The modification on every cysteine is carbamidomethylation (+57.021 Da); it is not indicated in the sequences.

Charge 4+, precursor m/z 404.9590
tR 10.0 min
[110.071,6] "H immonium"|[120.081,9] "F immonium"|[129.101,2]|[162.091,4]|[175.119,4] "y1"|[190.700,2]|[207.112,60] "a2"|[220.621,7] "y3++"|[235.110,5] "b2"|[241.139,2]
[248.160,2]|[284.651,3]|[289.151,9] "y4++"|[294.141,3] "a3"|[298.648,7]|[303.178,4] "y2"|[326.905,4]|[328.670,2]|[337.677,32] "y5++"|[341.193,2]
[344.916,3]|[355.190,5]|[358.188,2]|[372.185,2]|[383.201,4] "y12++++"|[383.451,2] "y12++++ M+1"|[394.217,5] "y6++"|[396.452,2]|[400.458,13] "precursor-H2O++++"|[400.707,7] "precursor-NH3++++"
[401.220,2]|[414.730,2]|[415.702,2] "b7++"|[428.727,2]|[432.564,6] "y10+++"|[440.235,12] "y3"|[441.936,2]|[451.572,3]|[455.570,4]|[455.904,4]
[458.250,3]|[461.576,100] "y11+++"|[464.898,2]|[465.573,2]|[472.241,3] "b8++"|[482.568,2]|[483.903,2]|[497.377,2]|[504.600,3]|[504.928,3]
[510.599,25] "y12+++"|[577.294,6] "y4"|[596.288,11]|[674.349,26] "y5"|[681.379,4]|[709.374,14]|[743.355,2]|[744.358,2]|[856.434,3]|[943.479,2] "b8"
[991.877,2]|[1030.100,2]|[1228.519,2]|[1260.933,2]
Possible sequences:
  SFSQRSHLPHHQR (0.99)
Elemental formula: C69H105N27O19
Calculated mass: 1615.8080 Da
Mass error: -0.7 ppm
Matched intensity: 74%
Bond coverage: 9 of 12
Neutral mass: 1615.807 Da
Order taken from the database: Q4-H7

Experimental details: Recorded for this sample: run type: standard. The fragmentation method was HCD. Material: synthetic peptides.